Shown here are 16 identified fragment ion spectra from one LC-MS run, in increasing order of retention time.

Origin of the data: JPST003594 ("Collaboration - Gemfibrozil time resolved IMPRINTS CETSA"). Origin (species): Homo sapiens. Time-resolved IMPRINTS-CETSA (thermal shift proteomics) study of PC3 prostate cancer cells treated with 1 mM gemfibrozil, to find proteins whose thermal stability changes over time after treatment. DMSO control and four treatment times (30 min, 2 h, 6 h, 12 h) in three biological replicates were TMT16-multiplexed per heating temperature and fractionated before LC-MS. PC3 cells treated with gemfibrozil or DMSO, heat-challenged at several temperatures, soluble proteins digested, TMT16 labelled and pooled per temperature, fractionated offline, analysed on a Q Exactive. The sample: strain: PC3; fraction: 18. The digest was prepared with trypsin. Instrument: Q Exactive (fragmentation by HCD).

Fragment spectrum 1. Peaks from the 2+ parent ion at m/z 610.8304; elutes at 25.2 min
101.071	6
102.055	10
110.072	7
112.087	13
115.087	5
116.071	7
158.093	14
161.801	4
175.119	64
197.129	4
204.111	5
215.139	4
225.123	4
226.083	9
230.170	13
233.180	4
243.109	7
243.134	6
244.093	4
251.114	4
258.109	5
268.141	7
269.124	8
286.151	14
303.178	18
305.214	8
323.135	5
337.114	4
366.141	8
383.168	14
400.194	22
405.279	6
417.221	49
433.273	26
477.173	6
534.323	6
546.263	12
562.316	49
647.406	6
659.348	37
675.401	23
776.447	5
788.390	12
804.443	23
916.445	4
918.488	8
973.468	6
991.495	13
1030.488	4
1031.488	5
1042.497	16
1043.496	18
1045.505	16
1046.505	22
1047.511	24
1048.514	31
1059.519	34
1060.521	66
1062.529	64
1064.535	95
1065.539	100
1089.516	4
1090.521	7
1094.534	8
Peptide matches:
  [+304.2071]-QELENQR, very high, 99%
PTMs: a TMTpro tag on the N-terminus | Species: Homo sapiens
Labelled peaks: [(175.12, "y1"), (303.18, "y2"), (417.22, "y3"), (546.26, "y4"), (659.35, "y5"), (788.39, "y6"), (433.27, "b1"), (562.32, "b2"), (675.40, "b3"), (804.44, "b4"), (918.49, "b5"), (158.09, "y1-NH3"), (286.15, "y2-NH3"), (400.19, "y3-NH3"), (405.28, "a1"), (534.32, "a2"), (647.41, "a3"), (776.45, "a4"), (101.07, "Imm-Q"), (102.06, "Imm-E"), (112.09, "Imm-R-NH3"), (305.21, "intact tag")]

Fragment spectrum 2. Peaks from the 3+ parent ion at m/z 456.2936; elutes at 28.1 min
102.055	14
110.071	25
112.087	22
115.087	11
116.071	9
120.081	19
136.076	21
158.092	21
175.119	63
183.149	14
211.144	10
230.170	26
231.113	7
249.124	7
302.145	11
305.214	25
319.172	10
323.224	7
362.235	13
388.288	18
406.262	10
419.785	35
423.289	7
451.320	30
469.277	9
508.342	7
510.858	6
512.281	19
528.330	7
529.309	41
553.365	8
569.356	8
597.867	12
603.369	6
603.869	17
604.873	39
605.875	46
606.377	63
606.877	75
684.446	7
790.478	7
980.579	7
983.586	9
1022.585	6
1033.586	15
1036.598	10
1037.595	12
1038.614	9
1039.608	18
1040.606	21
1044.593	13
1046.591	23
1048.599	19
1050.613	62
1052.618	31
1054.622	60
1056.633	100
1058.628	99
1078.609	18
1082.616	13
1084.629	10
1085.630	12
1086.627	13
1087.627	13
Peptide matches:
  [+304.2071]-TK[+304.2071]PLGSR, very high, 98%
PTMs: a TMTpro tag on the N-terminus and a TMTpro tag on K2 | Species: Homo sapiens
Labelled peaks: [(175.12, "y1"), (319.17, "y3"), (529.31, "y5"), (406.26, "b1"), (419.79, "b2++"), (553.37, "b5++"), (158.09, "y1-NH3"), (302.15, "y3-NH3"), (512.28, "y5-NH3"), (112.09, "Imm-R-NH3"), (305.21, "intact tag")]

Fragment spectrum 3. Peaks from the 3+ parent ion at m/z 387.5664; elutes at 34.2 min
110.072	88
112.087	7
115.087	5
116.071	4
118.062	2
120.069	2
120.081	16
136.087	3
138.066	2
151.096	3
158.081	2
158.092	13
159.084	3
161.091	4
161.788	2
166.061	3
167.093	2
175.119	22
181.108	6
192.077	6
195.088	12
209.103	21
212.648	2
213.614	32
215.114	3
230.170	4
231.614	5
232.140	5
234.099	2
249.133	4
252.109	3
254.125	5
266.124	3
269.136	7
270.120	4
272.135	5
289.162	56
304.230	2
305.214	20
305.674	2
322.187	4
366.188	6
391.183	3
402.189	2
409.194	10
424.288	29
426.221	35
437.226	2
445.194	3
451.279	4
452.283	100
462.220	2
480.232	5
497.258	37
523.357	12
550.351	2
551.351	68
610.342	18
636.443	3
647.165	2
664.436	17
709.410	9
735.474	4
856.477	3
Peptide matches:
  [+304.2071]-FVLAHGGR, very high, 99%
PTMs: a TMTpro tag on the N-terminus | Species: Homo sapiens
Labelled peaks: [(175.12, "y1"), (232.14, "y2"), (289.16, "y3"), (426.22, "y4"), (213.61, "y4++"), (497.26, "y5"), (249.13, "y5++"), (610.34, "y6"), (305.67, "y6++"), (709.41, "y7"), (452.28, "b1"), (551.35, "b2"), (664.44, "b3"), (735.47, "b4"), (158.09, "y1-NH3"), (215.11, "y2-NH3"), (272.14, "y3-NH3"), (409.19, "y4-NH3"), (480.23, "y5-NH3"), (424.29, "a1"), (523.36, "a2"), (636.44, "a3"), (167.09, "int. HG-CO"), (181.11, "int. AH-CO"), (195.09, "int. HG"), (209.10, "int. AH"), (252.11, "int. HGG"), (266.12, "int. AHG"), (322.19, "int. LAH"), (110.07, "Imm-H"), (112.09, "Imm-R-NH3"), (120.08, "Imm-F"), (305.21, "intact tag")]

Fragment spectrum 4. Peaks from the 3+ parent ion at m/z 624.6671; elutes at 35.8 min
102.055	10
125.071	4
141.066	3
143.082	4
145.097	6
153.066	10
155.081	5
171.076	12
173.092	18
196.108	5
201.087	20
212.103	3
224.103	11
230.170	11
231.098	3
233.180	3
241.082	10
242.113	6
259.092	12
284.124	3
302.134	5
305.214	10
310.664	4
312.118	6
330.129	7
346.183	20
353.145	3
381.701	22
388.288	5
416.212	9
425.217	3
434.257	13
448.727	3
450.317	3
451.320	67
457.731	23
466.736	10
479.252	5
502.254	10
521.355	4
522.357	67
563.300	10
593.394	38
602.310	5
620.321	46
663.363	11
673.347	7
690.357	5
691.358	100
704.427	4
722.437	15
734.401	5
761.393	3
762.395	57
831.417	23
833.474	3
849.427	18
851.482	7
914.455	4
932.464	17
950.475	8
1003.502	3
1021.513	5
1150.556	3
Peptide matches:
  [+304.2071]-EEGAASTAEEAAK[+304.2071], very high, 99%
PTMs: a TMTpro tag on the N-terminus and a TMTpro tag on K13 | Species: Homo sapiens
Labelled peaks: [(451.32, "y1"), (522.36, "y2"), (593.39, "y3"), (722.44, "y4"), (851.48, "y5"), (434.26, "b1"), (563.30, "b2"), (620.32, "b3"), (691.36, "b4"), (762.40, "b5"), (849.43, "b6"), (950.48, "b7"), (1021.51, "b8"), (1150.56, "b9"), (704.43, "y4-H2O"), (833.47, "y5-H2O"), (602.31, "b3-H2O"), (673.35, "b4-H2O"), (831.42, "b6-H2O"), (932.46, "b7-H2O"), (1003.50, "b8-H2O"), (663.36, "a4"), (734.40, "a5"), (143.08, "int. AA"), (145.10, "int. TA-CO"), (155.08, "int. TA-H2O"), (173.09, "int. TA"), (201.09, "int. AE"), (231.10, "int. EE-CO"), (241.08, "int. EE-H2O"), (259.09, "int. EE"), (284.12, "int. TAE-H2O"), (302.13, "int. TAE"), (312.12, "int. AEE-H2O"), (330.13, "int. AEE"), (102.06, "Imm-E"), (305.21, "intact tag")]

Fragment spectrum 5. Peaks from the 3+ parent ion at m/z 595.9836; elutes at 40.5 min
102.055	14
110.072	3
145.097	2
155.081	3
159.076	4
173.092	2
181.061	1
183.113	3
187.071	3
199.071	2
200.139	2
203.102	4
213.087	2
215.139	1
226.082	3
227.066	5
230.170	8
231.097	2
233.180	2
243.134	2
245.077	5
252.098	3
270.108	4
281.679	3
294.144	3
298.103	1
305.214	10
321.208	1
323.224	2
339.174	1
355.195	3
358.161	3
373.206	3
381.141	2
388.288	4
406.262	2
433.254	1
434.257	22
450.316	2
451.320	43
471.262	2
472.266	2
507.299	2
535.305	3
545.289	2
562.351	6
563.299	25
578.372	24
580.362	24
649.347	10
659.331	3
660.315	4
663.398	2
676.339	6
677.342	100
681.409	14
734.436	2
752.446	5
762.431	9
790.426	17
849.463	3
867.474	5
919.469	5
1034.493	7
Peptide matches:
  [+304.2071]-EENIEDATEK[+304.2071], very high, 99%
PTMs: a TMTpro tag on the N-terminus and a TMTpro tag on K10 | Species: Homo sapiens
Labelled peaks: [(451.32, "y1"), (580.36, "y2"), (681.41, "y3"), (752.45, "y4"), (867.47, "y5"), (434.26, "b1"), (563.30, "b2"), (677.34, "b3"), (790.43, "b4"), (919.47, "b5"), (1034.49, "b6"), (562.35, "y2-H2O"), (281.68, "y2-H2O++"), (663.40, "y3-H2O"), (734.44, "y4-H2O"), (849.46, "y5-H2O"), (545.29, "b2-H2O"), (659.33, "b3-H2O"), (660.32, "b3-NH3"), (406.26, "a1"), (535.31, "a2"), (649.35, "a3"), (762.43, "a4"), (145.10, "int. AT-CO"), (155.08, "int. AT-H2O"), (159.08, "int. DA-CO"), (173.09, "int. AT"), (187.07, "int. DA"), (203.10, "int. TE-CO"), (213.09, "int. TE-H2O"), (215.14, "int. IE-CO"), (227.07, "int. ED-H2O"), (231.10, "int. TE"), (243.13, "int. IE"), (245.08, "int. ED"), (358.16, "int. IED"), (102.06, "Imm-E"), (305.21, "intact tag")]

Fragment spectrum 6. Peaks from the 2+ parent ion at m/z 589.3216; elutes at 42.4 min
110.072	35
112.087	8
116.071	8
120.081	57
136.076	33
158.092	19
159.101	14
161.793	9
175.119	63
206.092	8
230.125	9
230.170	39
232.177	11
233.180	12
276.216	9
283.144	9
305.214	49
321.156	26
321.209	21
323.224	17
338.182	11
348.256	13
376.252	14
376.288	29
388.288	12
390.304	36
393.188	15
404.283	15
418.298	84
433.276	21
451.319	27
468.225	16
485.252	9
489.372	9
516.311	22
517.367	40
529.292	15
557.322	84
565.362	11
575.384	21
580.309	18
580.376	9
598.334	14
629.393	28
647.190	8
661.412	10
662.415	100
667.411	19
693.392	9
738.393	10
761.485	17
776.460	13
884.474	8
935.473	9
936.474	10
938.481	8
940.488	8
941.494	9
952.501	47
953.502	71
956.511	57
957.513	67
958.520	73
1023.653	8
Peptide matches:
  [+304.2071]-AGM[+15.9949]IFYR, very high, 99%
PTMs: a TMTpro tag on the N-terminus and oxidation on M3 | Species: Homo sapiens
Labelled peaks: [(175.12, "y1"), (338.18, "y2"), (485.25, "y3"), (598.33, "y4"), (376.25, "b1"), (433.28, "b2"), (580.31, "b3"), (693.39, "b4"), (158.09, "y1-NH3"), (321.16, "y2-NH3"), (468.23, "y3-NH3"), (738.39, "y6-CH4SO"), (393.19, "y6-NH3++"), (516.31, "b3-CH4SO"), (629.39, "b4-CH4SO"), (776.46, "b5-CH4SO"), (348.26, "a1"), (557.32, "p-CH4SO++"), (112.09, "Imm-R-NH3"), (120.08, "Imm-F"), (136.08, "Imm-Y"), (305.21, "intact tag")]

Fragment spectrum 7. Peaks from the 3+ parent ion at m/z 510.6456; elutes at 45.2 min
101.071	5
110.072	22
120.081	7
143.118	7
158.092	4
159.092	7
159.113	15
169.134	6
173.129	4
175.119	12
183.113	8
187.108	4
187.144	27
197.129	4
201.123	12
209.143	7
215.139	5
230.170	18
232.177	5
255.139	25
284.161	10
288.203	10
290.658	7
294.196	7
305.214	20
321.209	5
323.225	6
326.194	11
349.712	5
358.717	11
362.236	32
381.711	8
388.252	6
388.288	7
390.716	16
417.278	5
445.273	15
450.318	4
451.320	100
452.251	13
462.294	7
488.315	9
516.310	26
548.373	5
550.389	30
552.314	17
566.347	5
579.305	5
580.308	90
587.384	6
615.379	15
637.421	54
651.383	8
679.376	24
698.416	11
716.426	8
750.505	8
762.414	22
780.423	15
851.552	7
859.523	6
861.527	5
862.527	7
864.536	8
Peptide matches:
  [+304.2071]-GM[+15.9949]AVTISVK[+304.2071], very high, 99%
PTMs: a TMTpro tag on the N-terminus, oxidation on M2 and a TMTpro tag on K9 | Species: Homo sapiens
Labelled peaks: [(451.32, "y1"), (550.39, "y2"), (637.42, "y3"), (750.51, "y4"), (851.55, "y5"), (362.24, "b1"), (580.31, "b3"), (679.38, "b4"), (780.42, "b5"), (417.28, "y5-H2O++"), (445.27, "b2-CH4SO"), (516.31, "b3-CH4SO"), (615.38, "b4-CH4SO"), (716.43, "b5-CH4SO"), (762.41, "b5-H2O"), (552.31, "a3"), (651.38, "a4"), (159.11, "int. SV-CO"), (173.13, "int. VT-CO"), (183.11, "int. VT-H2O"), (187.11, "int. SV"), (187.14, "int. TI-CO"), (197.13, "int. TI-H2O"), (201.12, "int. VT"), (215.14, "int. TI"), (305.21, "intact tag")]

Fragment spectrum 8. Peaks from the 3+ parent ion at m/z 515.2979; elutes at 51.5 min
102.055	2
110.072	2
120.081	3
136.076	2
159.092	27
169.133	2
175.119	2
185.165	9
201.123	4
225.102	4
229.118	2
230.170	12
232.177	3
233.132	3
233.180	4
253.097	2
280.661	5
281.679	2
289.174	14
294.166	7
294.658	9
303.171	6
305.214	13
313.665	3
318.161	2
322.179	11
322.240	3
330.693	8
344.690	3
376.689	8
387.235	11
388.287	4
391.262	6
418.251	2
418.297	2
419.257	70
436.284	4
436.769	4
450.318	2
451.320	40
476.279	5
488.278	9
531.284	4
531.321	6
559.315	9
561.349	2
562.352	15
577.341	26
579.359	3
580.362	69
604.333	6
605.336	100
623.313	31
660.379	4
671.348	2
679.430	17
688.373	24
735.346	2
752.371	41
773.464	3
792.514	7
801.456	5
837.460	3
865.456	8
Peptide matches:
  [+304.2071]-NWM[+15.9949]LVEK[+304.2071], very high, 99%
PTMs: a TMTpro tag on the N-terminus, oxidation on M3 and a TMTpro tag on K7 | Species: Homo sapiens
Labelled peaks: [(451.32, "y1"), (580.36, "y2"), (679.43, "y3"), (792.51, "y4"), (419.26, "b1"), (605.34, "b2"), (752.37, "b3"), (865.46, "b4"), (562.35, "y2-H2O"), (281.68, "y2-H2O++"), (688.37, "b3-CH4SO"), (735.35, "b3-NH3"), (801.46, "b4-CH4SO"), (391.26, "a1"), (577.34, "a2"), (837.46, "a4"), (201.12, "int. VE-CO"), (229.12, "int. VE"), (102.06, "Imm-E"), (159.09, "Imm-W"), (305.21, "intact tag")]

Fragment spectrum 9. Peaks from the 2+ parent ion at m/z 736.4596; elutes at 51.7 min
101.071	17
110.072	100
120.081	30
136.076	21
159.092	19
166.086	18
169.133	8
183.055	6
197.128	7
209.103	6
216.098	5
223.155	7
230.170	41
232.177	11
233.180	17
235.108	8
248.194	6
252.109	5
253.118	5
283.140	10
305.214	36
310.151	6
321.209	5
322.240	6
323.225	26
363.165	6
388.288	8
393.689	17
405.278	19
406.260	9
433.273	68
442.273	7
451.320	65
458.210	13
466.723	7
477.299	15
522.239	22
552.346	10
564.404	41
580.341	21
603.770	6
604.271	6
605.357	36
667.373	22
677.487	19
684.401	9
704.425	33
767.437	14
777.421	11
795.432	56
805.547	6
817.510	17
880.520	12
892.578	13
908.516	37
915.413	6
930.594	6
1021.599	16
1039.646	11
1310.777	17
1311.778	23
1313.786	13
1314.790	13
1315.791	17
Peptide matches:
  [+304.2071]-QFSQILK[+304.2071], very high, 99%
PTMs: a TMTpro tag on the N-terminus and a TMTpro tag on K7 | Species: Homo sapiens
Labelled peaks: [(451.32, "y1"), (564.40, "y2"), (677.49, "y3"), (805.55, "y4"), (892.58, "y5"), (1039.65, "y6"), (433.27, "b1"), (580.34, "b2"), (667.37, "b3"), (795.43, "b4"), (908.52, "b5"), (1021.60, "b6"), (777.42, "b4-H2O"), (405.28, "a1"), (552.35, "a2"), (767.44, "a4"), (880.52, "a5"), (363.17, "int. FSQ"), (101.07, "Imm-Q"), (120.08, "Imm-F"), (305.21, "intact tag")]

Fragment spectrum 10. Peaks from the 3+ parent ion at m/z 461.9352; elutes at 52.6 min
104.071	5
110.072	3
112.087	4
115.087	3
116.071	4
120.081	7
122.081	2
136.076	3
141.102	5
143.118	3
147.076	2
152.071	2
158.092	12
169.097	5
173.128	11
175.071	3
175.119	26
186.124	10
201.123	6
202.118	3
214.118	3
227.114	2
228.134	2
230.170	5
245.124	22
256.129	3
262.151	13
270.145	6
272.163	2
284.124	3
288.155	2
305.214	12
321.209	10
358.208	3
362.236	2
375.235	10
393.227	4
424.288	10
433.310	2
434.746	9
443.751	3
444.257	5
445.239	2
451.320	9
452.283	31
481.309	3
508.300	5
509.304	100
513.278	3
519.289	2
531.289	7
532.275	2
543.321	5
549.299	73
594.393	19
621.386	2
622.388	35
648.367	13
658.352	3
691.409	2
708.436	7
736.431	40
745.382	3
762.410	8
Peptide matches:
  [+304.2071]-FGLNVSSISR, very high, 99%
PTMs: a TMTpro tag on the N-terminus | Species: Homo sapiens
Labelled peaks: [(175.12, "y1"), (262.15, "y2"), (375.24, "y3"), (549.30, "y5"), (648.37, "y6"), (762.41, "y7"), (452.28, "b1"), (509.30, "b2"), (622.39, "b3"), (736.43, "b4"), (158.09, "y1-NH3"), (245.12, "y2-NH3"), (358.21, "y3-NH3"), (444.26, "y4-H2O"), (445.24, "y4-NH3"), (531.29, "y5-H2O"), (532.28, "y5-NH3"), (745.38, "y7-NH3"), (424.29, "a1"), (481.31, "a2"), (594.39, "a3"), (708.44, "a4"), (147.08, "int. SS-CO"), (173.13, "int. SI-CO"), (175.07, "int. SS"), (186.12, "int. NV-CO"), (201.12, "int. SI"), (214.12, "int. NV"), (228.13, "int. LN"), (270.15, "int. SSI-H2O"), (288.16, "int. SSI"), (112.09, "Imm-R-NH3"), (120.08, "Imm-F"), (305.21, "intact tag")]

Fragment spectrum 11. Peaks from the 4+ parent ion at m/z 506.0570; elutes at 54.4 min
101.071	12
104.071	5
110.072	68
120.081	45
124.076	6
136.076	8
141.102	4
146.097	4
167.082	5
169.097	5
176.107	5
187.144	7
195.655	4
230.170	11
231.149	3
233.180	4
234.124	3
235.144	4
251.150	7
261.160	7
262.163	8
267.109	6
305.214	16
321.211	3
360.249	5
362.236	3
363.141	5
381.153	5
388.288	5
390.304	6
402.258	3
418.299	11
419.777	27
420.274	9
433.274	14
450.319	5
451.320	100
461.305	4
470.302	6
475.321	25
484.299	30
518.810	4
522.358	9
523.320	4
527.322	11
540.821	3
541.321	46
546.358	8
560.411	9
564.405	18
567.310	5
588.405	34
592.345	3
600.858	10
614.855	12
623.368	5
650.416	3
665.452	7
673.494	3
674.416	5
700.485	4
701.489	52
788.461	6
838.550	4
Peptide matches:
  [+304.2071]-IGILHENFQTLK[+304.2071], very high, 99%
PTMs: a TMTpro tag on the N-terminus and a TMTpro tag on K12 | Species: Homo sapiens
Labelled peaks: [(451.32, "y1"), (564.41, "y2"), (665.45, "y3"), (418.30, "b1"), (475.32, "b2"), (588.41, "b3"), (701.49, "b4"), (838.55, "b5"), (419.78, "b5++"), (484.30, "b6++"), (541.32, "b7++"), (614.86, "b8++"), (518.81, "y6-H2O++"), (390.30, "a1"), (560.41, "a3"), (673.49, "a4"), (251.15, "int. LH"), (267.11, "int. HE"), (363.14, "int. HEN-H2O"), (381.15, "int. HEN"), (101.07, "Imm-Q"), (110.07, "Imm-H"), (120.08, "Imm-F"), (305.21, "intact tag")]
Likely also present: [+304.2071]-GALQNIIPASTGAAK[+304.2071], 4+, precursor 505.81. Ions: b2 433.27, y2 522.36, b3 546.36, y4 650.42, b4 674.42, b5 788.46

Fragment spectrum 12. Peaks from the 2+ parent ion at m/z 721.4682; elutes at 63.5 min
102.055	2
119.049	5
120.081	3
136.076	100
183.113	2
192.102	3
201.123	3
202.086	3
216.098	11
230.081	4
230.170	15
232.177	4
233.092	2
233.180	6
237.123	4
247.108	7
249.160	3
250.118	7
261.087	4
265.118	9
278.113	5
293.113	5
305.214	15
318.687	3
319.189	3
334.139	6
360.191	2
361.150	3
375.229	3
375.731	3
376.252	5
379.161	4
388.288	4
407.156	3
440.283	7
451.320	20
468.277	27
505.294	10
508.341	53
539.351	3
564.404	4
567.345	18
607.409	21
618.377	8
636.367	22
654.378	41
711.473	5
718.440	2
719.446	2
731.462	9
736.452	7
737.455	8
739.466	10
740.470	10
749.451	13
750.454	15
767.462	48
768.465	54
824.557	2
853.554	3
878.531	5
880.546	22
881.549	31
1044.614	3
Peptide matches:
  [+304.2071]-AEILFLK[+304.2071], high, 90%
PTMs: a TMTpro tag on the N-terminus and a TMTpro tag on K7 | Species: Homo sapiens
Labelled peaks: [(451.32, "y1"), (564.40, "y2"), (711.47, "y3"), (824.56, "y4"), (376.25, "b1"), (505.29, "b2"), (618.38, "b3"), (731.46, "b4"), (878.53, "b5"), (102.06, "Imm-E"), (120.08, "Imm-F"), (305.21, "intact tag")]

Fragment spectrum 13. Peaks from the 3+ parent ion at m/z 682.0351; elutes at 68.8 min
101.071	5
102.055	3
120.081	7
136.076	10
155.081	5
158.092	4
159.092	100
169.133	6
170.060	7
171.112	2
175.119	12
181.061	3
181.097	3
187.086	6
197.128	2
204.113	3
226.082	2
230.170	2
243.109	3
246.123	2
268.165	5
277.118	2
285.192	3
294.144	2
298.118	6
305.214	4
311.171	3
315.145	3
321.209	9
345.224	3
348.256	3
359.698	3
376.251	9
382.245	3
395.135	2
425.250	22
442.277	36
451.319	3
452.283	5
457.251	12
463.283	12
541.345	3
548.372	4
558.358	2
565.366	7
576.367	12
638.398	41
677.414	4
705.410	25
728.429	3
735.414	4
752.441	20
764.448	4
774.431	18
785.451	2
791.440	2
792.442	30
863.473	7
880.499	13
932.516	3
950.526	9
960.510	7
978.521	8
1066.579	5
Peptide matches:
  [+304.2071]-ASLESWWQNPVPGLR, very high, 99%
PTMs: a TMTpro tag on the N-terminus | Species: Homo sapiens
Labelled peaks: [(175.12, "y1"), (345.22, "y3"), (442.28, "y4"), (541.35, "y5"), (638.40, "y6"), (752.44, "y7"), (880.50, "y8"), (1066.58, "y9"), (376.25, "b1"), (463.28, "b2"), (576.37, "b3"), (705.41, "b4"), (792.44, "b5"), (978.52, "b6"), (158.09, "y1-NH3"), (425.25, "y4-NH3"), (735.41, "y7-NH3"), (863.47, "y8-NH3"), (558.36, "b3-H2O"), (774.43, "b5-H2O"), (960.51, "b6-H2O"), (348.26, "a1"), (548.37, "a3"), (677.41, "a4"), (764.45, "a5"), (950.53, "a6"), (155.08, "int. PG"), (169.13, "int. PV-CO"), (171.11, "int. GL"), (197.13, "int. PV"), (243.11, "int. QN"), (268.17, "int. PGL"), (311.17, "int. NPV"), (315.15, "int. WQ"), (101.07, "Imm-Q"), (102.06, "Imm-E"), (159.09, "Imm-W"), (305.21, "intact tag")]

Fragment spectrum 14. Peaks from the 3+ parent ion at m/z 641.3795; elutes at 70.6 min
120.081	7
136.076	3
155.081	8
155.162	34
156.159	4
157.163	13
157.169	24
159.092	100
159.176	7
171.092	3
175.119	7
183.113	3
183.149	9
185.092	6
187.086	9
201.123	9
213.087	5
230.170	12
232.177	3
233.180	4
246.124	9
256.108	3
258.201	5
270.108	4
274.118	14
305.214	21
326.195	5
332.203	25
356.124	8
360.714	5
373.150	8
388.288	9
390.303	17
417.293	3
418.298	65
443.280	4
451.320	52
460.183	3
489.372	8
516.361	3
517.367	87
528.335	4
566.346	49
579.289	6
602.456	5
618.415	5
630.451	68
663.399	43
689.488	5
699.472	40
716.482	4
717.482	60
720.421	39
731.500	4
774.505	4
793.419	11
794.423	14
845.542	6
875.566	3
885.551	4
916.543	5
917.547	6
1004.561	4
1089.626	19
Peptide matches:
  [+304.2071]-LVLSWADLGPDK[+304.2071], very high, 99%
PTMs: a TMTpro tag on the N-terminus and a TMTpro tag on K12 | Species: Homo sapiens
Labelled peaks: [(451.32, "y1"), (566.35, "y2"), (663.40, "y3"), (332.20, "y3++"), (720.42, "y4"), (360.71, "y4++"), (418.30, "b1"), (517.37, "b2"), (630.45, "b3"), (717.48, "b4"), (1089.63, "b7"), (699.47, "b4-H2O"), (885.55, "b5-H2O"), (390.30, "a1"), (489.37, "a2"), (602.46, "a3"), (689.49, "a4"), (155.08, "int. GP"), (183.11, "int. LS-H2O"), (185.09, "int. PD-CO"), (201.12, "int. LS"), (213.09, "int. PD"), (246.12, "int. SW-CO"), (256.11, "int. SW-H2O"), (270.11, "int. GPD"), (274.12, "int. SW"), (373.15, "int. WAD"), (460.18, "int. SWAD"), (159.09, "Imm-W"), (305.21, "intact tag")]

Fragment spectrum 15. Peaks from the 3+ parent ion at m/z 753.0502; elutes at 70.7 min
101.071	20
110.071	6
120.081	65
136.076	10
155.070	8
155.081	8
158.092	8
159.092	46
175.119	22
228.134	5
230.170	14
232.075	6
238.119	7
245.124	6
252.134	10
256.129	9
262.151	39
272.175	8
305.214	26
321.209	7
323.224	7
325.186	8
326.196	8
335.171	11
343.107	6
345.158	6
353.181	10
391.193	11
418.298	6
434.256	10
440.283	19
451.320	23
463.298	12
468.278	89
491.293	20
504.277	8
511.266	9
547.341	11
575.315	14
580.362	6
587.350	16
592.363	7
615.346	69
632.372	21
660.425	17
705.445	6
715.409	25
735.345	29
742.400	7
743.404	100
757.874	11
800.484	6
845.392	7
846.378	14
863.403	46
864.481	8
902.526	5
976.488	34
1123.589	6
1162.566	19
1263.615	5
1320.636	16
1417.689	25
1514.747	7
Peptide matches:
  [+304.2071]-YFQPPGTWIQC[+57.0215]ALESR, very high, 99%
PTMs: a TMTpro tag on the N-terminus and carbamidomethylation on C11 | Species: Homo sapiens
Labelled peaks: [(175.12, "y1"), (262.15, "y2"), (391.19, "y3"), (504.28, "y4"), (575.32, "y5"), (735.35, "y6"), (863.40, "y7"), (976.49, "y8"), (1162.57, "y9"), (1263.62, "y10"), (1320.64, "y11"), (1417.69, "y12"), (1514.75, "y13"), (757.87, "y13++"), (468.28, "b1"), (615.35, "b2"), (743.40, "b3"), (158.09, "y1-NH3"), (245.12, "y2-NH3"), (845.39, "y7-H2O"), (846.38, "y7-NH3"), (440.28, "a1"), (587.35, "a2"), (715.41, "a3"), (155.08, "int. PG"), (232.08, "int. C[+57.0215]A"), (238.12, "int. PGT-H2O"), (252.13, "int. PPG"), (256.13, "int. PGT"), (345.16, "int. GTW"), (353.18, "int. PPGT"), (101.07, "Imm-Q"), (120.08, "Imm-F"), (136.08, "Imm-Y"), (159.09, "Imm-W"), (305.21, "intact tag")]

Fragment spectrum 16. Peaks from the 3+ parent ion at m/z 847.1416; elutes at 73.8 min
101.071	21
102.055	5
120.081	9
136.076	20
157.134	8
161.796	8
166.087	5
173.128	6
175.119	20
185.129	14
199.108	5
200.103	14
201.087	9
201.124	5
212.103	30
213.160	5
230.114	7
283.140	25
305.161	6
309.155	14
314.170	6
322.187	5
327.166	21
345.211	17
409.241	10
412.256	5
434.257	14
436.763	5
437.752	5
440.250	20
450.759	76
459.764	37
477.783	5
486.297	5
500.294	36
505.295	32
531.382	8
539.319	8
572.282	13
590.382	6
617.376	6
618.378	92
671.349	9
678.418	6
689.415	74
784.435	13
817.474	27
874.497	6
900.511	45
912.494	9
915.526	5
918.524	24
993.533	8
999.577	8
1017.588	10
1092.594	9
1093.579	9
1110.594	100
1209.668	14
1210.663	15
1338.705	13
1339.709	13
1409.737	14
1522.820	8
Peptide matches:
  [+304.2071]-EALAQTVLAEVPTQLVSYFR, very high, 99%
PTMs: a TMTpro tag on the N-terminus | Species: Homo sapiens
Labelled peaks: [(175.12, "y1"), (322.19, "y2"), (572.28, "y4"), (671.35, "y5"), (784.44, "y6"), (912.49, "y7"), (1110.59, "y9"), (1209.67, "y10"), (1338.71, "y11"), (1409.74, "y12"), (1522.82, "y13"), (434.26, "b1"), (505.30, "b2"), (618.38, "b3"), (689.42, "b4"), (817.47, "b5"), (918.52, "b6"), (1017.59, "b7"), (305.16, "y2-NH3"), (900.51, "b6-H2O"), (999.58, "b7-H2O"), (590.38, "a3"), (157.13, "int. AL-CO"), (173.13, "int. TV-CO"), (185.13, "int. AL"), (199.11, "int. PT"), (200.10, "int. AQ"), (201.09, "int. AE"), (201.12, "int. TV"), (212.10, "int. QT-H2O"), (213.16, "int. VL"), (230.11, "int. QT"), (309.16, "int. PTQ-H2O"), (314.17, "int. LAE"), (327.17, "int. PTQ"), (440.25, "int. PTQL"), (539.32, "int. PTQLV"), (101.07, "Imm-Q"), (102.06, "Imm-E"), (120.08, "Imm-F"), (136.08, "Imm-Y"), (1210.66, "y10 isotope"), (1339.71, "y11 isotope")]